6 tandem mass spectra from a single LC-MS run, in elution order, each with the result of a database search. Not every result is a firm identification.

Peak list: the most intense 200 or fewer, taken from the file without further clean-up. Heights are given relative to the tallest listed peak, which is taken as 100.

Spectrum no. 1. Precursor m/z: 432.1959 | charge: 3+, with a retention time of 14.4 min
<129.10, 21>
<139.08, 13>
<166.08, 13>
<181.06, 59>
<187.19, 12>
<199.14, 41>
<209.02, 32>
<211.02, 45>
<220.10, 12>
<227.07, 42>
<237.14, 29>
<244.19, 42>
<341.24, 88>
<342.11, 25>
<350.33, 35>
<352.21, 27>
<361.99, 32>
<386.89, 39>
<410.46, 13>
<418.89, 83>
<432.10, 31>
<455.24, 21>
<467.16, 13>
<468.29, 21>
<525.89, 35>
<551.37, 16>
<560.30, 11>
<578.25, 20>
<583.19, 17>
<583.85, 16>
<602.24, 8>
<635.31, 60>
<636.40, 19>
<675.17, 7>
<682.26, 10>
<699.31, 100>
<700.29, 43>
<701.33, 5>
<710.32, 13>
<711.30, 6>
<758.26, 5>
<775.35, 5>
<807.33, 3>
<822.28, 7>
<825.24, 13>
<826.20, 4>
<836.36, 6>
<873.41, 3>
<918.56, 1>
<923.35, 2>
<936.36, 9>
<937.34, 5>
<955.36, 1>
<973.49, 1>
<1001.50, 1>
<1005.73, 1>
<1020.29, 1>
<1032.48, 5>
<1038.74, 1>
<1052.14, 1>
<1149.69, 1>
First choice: EDDVHPM[+15.9949]NPPK - 99%
Assignments:
m/z 244.19: y2
m/z 341.24: y3
m/z 455.24: y4
m/z 602.24: y5
m/z 699.31: y6
m/z 350.33: y6 2+
m/z 836.36: y7
m/z 418.89: y7 2+
m/z 468.29: y8 2+
m/z 525.89: y9 2+
m/z 583.19: y10 2+
m/z 129.10: y1-H2O
m/z 682.26: y6-NH3
m/z 1032.48: y9-H2O
m/z 578.25: b5-H2O
m/z 675.17: b6-H2O
m/z 822.28: b7-H2O
m/z 936.36: b8-H2O
m/z 227.07: b2-H2O or y2-NH3
m/z 700.29: y6 iso1

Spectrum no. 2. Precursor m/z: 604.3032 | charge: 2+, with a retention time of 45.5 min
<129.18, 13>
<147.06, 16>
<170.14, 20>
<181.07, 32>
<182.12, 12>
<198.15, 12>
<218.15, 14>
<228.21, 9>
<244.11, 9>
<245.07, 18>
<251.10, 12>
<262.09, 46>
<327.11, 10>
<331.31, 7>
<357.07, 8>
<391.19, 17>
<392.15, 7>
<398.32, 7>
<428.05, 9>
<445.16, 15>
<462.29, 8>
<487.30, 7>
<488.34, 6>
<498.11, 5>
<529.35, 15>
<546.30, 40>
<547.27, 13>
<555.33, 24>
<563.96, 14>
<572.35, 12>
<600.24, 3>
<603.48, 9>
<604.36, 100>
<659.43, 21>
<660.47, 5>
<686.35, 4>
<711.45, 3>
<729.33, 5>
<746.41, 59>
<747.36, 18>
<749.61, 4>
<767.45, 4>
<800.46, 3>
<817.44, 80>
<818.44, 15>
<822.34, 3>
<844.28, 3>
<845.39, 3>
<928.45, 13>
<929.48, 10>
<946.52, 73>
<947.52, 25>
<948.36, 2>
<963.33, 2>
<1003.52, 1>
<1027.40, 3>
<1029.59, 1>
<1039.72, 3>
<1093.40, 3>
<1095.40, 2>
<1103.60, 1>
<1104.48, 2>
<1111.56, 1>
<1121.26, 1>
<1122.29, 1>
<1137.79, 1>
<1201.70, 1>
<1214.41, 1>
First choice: NM[+15.9949]EASLTNLAK - 99%
Assignments:
m/z 147.06: y1
m/z 218.15: y2
m/z 331.31: y3
m/z 546.30: y5
m/z 659.43: y6
m/z 746.41: y7
m/z 817.44: y8
m/z 946.52: y9
m/z 1093.40: y10
m/z 262.09: b2
m/z 391.19: b3
m/z 462.29: b4
m/z 129.18: y1-H2O
m/z 529.35: y5-NH3
m/z 729.33: y7-NH3
m/z 800.46: y8-NH3
m/z 928.45: y9-H2O
m/z 244.11: b2-H2O
m/z 245.07: b2-NH3
m/z 445.16: b4-NH3 or y4
m/z 660.47: y6 iso1
m/z 747.36: y7 iso1
m/z 818.44: y8 iso1
m/z 947.52: y9 iso1

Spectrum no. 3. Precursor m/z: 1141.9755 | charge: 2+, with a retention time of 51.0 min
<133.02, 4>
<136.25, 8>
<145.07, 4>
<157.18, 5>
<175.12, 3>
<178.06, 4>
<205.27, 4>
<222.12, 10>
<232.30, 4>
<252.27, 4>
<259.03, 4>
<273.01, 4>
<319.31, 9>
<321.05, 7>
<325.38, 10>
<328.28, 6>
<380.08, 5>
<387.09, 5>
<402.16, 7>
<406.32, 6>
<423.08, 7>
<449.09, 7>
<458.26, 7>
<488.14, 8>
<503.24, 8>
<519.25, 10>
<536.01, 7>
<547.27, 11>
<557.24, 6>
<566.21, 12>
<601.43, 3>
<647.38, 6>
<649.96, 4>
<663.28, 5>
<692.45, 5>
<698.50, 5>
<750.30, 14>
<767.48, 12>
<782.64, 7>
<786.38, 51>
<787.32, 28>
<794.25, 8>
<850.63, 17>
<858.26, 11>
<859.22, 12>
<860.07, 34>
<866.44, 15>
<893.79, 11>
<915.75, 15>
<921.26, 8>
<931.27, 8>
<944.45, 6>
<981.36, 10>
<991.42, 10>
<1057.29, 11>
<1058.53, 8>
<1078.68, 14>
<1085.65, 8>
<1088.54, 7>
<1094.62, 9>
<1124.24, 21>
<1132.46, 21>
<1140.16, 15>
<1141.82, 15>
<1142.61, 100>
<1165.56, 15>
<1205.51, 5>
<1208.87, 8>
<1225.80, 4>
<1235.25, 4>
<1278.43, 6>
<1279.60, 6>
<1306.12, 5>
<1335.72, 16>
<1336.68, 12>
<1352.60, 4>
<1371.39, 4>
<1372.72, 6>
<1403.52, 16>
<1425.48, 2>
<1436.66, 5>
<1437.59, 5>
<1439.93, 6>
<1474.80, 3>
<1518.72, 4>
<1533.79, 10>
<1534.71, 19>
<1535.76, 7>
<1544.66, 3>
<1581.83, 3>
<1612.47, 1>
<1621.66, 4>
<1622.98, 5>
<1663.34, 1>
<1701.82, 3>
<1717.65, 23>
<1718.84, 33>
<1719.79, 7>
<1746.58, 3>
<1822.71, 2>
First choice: SGTC[+57.0215]C[+57.0215]PSPTGLANDEC[+57.0215]GSISGR - 99%
Assignments:
m/z 175.12: y1
m/z 232.30: y2
m/z 319.31: y3
m/z 519.25: y5
m/z 1094.62: y10
m/z 1165.56: y11
m/z 1335.72: y13
m/z 1436.66: y14
m/z 1533.79: y15
m/z 767.48: y15 2+
m/z 1717.65: y17
m/z 145.07: b2
m/z 406.32: b4
m/z 566.21: b5
m/z 663.28: b6
m/z 750.30: b7
m/z 157.18: y1-H2O
m/z 850.63: y17-H2O 2+
m/z 1746.58: b17-H2O
m/z 1336.68: y13 iso1
m/z 1437.59: y14 iso1

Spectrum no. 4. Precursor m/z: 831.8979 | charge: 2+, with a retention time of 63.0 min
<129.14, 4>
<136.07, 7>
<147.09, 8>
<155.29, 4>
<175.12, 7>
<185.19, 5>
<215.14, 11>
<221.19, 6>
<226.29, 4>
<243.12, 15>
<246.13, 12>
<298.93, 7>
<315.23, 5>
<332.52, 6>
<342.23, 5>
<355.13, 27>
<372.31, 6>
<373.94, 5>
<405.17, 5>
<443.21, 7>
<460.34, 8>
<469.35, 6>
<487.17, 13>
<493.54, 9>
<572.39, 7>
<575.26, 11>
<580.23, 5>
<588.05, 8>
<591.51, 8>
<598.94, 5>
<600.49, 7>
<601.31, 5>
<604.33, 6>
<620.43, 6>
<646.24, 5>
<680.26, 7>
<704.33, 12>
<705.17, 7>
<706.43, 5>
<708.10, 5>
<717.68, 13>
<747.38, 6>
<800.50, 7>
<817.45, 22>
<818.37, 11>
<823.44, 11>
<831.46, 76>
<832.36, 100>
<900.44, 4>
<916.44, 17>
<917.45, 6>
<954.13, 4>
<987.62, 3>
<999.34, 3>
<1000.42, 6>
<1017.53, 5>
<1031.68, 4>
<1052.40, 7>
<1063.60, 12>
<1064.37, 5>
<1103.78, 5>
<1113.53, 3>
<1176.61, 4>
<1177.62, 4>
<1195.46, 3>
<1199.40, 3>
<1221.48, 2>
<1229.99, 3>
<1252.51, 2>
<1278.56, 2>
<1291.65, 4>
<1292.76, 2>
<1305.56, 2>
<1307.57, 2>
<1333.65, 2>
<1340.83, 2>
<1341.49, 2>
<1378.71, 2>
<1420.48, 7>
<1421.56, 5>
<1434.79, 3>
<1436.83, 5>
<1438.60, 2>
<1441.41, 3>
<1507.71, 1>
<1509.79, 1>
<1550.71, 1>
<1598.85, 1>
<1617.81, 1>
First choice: IEEDLM[+15.9949]VIEDQNAK - 99%
Assignments:
m/z 147.09: y1
m/z 460.34: y4
m/z 575.26: y5
m/z 704.33: y6
m/z 817.45: y7
m/z 916.44: y8
m/z 1063.60: y9
m/z 1176.61: y10
m/z 1291.65: y11
m/z 646.24: y11 2+
m/z 243.12: b2
m/z 372.31: b3
m/z 487.17: b4
m/z 747.38: b6
m/z 129.14: y1-H2O
m/z 315.23: y3-NH3
m/z 443.21: y4-NH3
m/z 215.14: a2
m/z 705.17: y6 iso1
m/z 818.37: y7 iso1
m/z 917.45: y8 iso1
m/z 1292.76: y11 iso1

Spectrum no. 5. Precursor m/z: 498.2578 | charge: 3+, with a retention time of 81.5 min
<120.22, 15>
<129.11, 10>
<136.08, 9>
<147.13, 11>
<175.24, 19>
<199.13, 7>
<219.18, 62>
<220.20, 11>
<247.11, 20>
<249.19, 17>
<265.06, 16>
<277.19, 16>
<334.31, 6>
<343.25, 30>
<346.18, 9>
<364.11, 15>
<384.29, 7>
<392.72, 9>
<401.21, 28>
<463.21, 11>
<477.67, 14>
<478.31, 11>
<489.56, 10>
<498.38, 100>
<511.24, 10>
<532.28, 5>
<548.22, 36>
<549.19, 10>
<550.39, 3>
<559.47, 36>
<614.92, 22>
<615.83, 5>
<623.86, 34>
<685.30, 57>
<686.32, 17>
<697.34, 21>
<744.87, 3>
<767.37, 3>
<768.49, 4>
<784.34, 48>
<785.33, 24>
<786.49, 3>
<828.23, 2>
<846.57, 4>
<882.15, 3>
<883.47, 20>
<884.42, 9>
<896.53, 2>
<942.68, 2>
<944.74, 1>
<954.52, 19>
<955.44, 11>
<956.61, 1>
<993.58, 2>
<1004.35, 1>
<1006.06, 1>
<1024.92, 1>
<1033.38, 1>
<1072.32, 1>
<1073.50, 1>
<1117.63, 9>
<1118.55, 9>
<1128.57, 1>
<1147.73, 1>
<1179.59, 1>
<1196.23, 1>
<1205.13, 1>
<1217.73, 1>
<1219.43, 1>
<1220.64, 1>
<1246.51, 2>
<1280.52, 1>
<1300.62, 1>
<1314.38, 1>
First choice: VFEYAVVHFPER - 99%
Assignments:
m/z 175.24: y1
m/z 401.21: y3
m/z 548.22: y4
m/z 685.30: y5
m/z 343.25: y5 2+
m/z 784.34: y6
m/z 392.72: y6 2+
m/z 883.47: y7
m/z 954.52: y8
m/z 477.67: y8 2+
m/z 1117.63: y9
m/z 559.47: y9 2+
m/z 1246.51: y10
m/z 623.86: y10 2+
m/z 697.34: y11 2+
m/z 247.11: b2
m/z 767.37: y6-NH3
m/z 614.92: y10-H2O 2+
m/z 346.18: b6-H2O 2+
m/z 219.18: a2
m/z 511.24: a4
m/z 120.22: Imm-F
m/z 136.08: Imm-Y
m/z 549.19: y4 iso1
m/z 686.32: y5 iso1
m/z 785.33: y6 iso1
m/z 884.42: y7 iso1
m/z 955.44: y8 iso1

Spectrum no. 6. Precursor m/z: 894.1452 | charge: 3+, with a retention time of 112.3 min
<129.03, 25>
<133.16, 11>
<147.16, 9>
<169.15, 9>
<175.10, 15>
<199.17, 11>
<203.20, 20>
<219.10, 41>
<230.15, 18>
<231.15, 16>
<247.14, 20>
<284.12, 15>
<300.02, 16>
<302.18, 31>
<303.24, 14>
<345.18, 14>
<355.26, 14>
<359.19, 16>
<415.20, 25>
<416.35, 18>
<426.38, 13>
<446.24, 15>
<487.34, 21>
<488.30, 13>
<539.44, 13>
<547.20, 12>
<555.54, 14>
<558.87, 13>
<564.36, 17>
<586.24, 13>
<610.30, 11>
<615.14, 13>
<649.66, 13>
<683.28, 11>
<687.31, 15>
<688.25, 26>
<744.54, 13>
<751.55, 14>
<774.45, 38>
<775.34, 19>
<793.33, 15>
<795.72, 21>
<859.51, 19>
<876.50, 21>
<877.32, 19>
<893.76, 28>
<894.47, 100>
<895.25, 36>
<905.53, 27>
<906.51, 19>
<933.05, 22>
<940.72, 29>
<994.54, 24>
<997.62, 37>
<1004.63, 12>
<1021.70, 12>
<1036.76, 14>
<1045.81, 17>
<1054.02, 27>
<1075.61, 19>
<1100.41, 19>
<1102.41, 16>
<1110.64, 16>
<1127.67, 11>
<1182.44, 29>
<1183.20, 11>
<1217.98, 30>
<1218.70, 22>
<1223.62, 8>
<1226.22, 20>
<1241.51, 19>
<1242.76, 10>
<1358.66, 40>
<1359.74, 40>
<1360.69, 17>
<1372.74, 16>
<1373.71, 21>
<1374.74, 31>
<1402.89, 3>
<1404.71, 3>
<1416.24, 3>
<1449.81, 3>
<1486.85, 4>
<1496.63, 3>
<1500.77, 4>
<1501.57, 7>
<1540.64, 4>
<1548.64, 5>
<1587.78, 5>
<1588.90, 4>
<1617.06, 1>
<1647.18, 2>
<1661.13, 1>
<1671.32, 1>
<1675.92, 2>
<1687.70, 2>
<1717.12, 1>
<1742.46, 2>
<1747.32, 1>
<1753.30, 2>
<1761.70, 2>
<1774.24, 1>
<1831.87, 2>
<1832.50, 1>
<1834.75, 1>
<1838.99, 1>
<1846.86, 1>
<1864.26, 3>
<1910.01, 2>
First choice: M[+15.9949]VAC[+57.0215]ILLFETKPSVAVMSSLAGALR - 80%; alternatively MVAC[+57.0215]ILLFETKP[+15.9949]SVAVMSSLAGALR - 15%
The doubt is over which residue is modified.
Assignments, assuming the first:
m/z 175.10: y1
m/z 359.19: y3
m/z 487.34: y5
m/z 687.31: y7
m/z 774.45: y8
m/z 905.53: y9
m/z 1004.63: y10
m/z 1075.61: y11
m/z 1358.66: y14
m/z 1486.85: y15
m/z 1717.12: y17
m/z 1864.26: y18
m/z 1045.81: y20 2+
m/z 1102.41: y21 2+
m/z 1182.44: y22 2+
m/z 1217.98: y23 2+
m/z 247.14: b2
m/z 547.20: b9 2+
m/z 997.62: b18 2+
m/z 1846.86: y18-NH3
m/z 219.10: a2
m/z 775.34: y8 iso1
m/z 906.51: y9 iso1
m/z 1359.74: y14 iso1

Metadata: Sample from Danio rerio. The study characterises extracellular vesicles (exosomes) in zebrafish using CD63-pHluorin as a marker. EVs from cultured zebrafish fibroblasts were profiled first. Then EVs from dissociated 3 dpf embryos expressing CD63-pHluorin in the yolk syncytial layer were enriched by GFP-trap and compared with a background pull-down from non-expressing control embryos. For digestion, trypsin was used. Instrument: LTQ Orbitrap (fragmentation by HCD). Fragment tolerance: 0.5 m/z.